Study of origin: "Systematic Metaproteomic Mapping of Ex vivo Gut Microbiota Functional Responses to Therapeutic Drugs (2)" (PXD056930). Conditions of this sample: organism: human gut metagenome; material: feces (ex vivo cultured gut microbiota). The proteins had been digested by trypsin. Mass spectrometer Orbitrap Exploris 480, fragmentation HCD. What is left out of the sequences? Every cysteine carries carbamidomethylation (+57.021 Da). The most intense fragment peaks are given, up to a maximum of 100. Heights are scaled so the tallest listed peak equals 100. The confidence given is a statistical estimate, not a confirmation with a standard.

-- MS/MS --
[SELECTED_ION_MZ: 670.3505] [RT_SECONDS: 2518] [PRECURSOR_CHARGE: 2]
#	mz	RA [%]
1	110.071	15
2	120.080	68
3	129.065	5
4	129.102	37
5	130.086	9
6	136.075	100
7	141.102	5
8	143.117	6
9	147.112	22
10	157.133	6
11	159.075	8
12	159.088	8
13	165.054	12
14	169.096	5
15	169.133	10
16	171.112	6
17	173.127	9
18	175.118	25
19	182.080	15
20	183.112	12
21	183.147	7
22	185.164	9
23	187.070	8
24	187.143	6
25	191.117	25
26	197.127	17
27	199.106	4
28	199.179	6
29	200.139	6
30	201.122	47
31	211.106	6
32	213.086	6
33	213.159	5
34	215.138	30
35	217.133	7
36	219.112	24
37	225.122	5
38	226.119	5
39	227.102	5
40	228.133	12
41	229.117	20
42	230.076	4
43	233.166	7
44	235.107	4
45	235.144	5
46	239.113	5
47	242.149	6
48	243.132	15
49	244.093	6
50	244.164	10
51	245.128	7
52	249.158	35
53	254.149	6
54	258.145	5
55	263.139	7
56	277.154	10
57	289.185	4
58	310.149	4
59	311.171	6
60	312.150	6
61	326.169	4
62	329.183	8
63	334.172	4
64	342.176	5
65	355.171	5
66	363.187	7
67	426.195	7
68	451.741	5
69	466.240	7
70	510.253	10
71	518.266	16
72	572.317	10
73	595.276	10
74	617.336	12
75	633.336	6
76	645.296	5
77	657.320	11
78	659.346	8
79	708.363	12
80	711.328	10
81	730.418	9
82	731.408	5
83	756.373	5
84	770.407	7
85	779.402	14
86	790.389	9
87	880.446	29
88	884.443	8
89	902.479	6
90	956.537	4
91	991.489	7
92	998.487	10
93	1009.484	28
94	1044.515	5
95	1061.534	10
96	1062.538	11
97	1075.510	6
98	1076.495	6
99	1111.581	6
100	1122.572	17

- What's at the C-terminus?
  The residue is lysine (K).

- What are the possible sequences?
  EVINNLFFSEK
Probability: 99%

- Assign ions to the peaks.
  120.080 -> Imm-F, 201.122 -> a2, 129.102 -> y1-18, 147.112 -> y1, 229.117 -> b2, 657.320 -> y5, 998.487 -> y8, 510.253 -> y4, 130.086 -> y1-17, 884.443 -> y7, 363.187 -> y3, 770.407 -> y6, 1111.581 -> y9, 211.106 -> b2-18, 342.176 -> internal-INN, 258.145 -> y2-18
Probably mixed in: DAGTSTSDITDVILVGGQTR/3 at m/z 669.34, with 175.118 -> y1, 187.070 -> b2, 244.093 -> b3, 518.266 -> y5, 617.336 -> y6, 730.418 -> y7